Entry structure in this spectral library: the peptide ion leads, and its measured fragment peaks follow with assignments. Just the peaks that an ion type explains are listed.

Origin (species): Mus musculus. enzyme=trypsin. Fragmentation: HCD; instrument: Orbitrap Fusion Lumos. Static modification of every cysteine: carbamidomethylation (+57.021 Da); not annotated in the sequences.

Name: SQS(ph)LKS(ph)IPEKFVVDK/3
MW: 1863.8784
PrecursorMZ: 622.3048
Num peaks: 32
199.072 16 b2-NH3
216.099 57 b2
262.141 46 y2
285.121 40 b3-H3PO4
355.198 11 PEK internal
361.210 24 y3
368.225 15 y6 2+
398.205 30 b4-H3PO4
460.279 15 y4
481.274 147 y8 2+
526.299 14 b5-H3PO4
537.815 25 y9 2+
589.645 999 parent-H3PO4 3+
607.347 74 y5
624.276 13 b5
636.373 32 y11-H3PO4 2+
692.920 52 y12-H3PO4 2+
693.297 13 b6-H3PO4
700.407 17 PEKFVV internal
703.860 15 b12-H3PO4 2+
735.439 39 y6
741.899 18 y12 2+
753.396 17 b13-H3PO4 2+
776.417 65 y13-H3PO4 2+
806.389 60 b7-H3PO4
810.910 24 b14-H3PO4 2+
811.407 29 b14-H3PO4 2+ isotope
825.405 17 y13 2+
864.482 28 y7
961.542 54 y8
1032.472 16 b9-H3PO4
1143.640 17 y10-H3PO4
Assignment confidence: 99%

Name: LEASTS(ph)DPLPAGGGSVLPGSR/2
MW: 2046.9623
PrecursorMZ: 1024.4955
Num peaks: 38
175.120 31 y1
215.140 15 a2
226.121 11 PAG internal
243.135 49 b2
314.173 33 b3
319.173 17 y3
383.195 13 b4-H2O
399.201 16 y4-NH3
401.205 20 b4
416.227 439 y4
484.243 19 b5-H2O
527.790 60 y12 2+
529.312 107 y5
611.350 10 y6-NH3
628.382 25 y6
632.856 16 y14 2+
686.307 14 b7-H3PO4
715.413 17 y7
724.879 15 y16-H3PO4 2+
765.350 40 y16-NH3 2+
772.436 31 y8
784.277 30 b7
829.458 68 y9
868.462 16 y10-H2O
886.479 152 y10
896.446 27 b9-H3PO4
957.508 69 y11
975.505 42 parent-H3PO4 2+
1036.554 24 y12-H2O
1037.538 17 y12-NH3
1054.569 999 y12
1064.528 10 b11-H3PO4
1167.654 34 y13
1264.706 372 y14
1379.732 39 y15
1448.756 38 y16-H3PO4
1546.738 14 y16
1549.801 13 y17-H3PO4
Assignment confidence: 98%

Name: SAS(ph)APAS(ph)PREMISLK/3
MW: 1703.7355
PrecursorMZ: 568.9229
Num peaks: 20
141.066 51 b2-H2O
147.113 148 y1
159.077 231 b2
173.129 364 IS-CO internal
201.124 93 IS internal
228.099 153 b3-H3PO4
260.198 65 y2
299.137 195 b4-H3PO4
347.231 55 y3
487.282 565 y8 2+
521.796 62 y9-H3PO4 2+
536.264 164 parent-H3PO4 3+
557.306 122 y10-H3PO4 2+
570.788 59 y9 2+
605.839 999 y11-H3PO4 2+
641.355 220 y12-H3PO4 2+
654.828 643 y11 2+
724.857 520 y13-H3PO4 2+
760.382 81 y14-H3PO4 2+
973.549 61 y8
Assignment confidence: 98%